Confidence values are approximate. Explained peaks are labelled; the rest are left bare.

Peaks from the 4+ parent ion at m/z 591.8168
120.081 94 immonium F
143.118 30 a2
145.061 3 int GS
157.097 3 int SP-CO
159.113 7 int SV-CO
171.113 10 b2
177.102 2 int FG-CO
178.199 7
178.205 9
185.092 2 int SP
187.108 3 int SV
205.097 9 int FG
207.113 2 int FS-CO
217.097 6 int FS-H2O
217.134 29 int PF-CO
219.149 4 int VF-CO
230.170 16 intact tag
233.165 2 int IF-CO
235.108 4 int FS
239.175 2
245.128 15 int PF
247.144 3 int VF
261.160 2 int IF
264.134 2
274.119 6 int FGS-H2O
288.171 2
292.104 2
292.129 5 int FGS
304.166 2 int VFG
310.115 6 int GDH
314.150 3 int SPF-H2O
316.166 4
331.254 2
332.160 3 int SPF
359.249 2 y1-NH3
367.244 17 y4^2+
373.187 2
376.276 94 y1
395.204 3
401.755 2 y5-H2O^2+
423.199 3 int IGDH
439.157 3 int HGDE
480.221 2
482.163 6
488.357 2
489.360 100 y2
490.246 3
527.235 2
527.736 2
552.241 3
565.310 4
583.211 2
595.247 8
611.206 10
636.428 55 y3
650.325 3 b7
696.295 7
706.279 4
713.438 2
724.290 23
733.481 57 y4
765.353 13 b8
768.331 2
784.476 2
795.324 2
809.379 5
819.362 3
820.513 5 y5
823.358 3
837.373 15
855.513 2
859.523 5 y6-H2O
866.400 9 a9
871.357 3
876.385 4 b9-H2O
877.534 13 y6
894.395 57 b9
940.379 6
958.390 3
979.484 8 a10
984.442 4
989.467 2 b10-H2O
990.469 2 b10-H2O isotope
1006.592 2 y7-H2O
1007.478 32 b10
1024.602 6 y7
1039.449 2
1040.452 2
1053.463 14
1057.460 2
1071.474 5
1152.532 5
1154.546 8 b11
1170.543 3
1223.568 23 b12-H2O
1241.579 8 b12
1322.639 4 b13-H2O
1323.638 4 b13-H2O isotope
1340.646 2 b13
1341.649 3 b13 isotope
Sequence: AVIGDHGDEIFSVFGSPFLK[+229.1629], very high
Monoisotopic mass: 2363.2364 Da
Intensity explained: 81%
Source protein: Carboxylesterase 1D (Ces1d, Q8VCT4)
Organism: Mus musculus
Order not fixed by the main ion series: A1-V2, I3-G7

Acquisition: Organism: Mus musculus. Digest: trypsin. The spectra come from Orbitrap Fusion Lumos, and fragmentation was by HCD.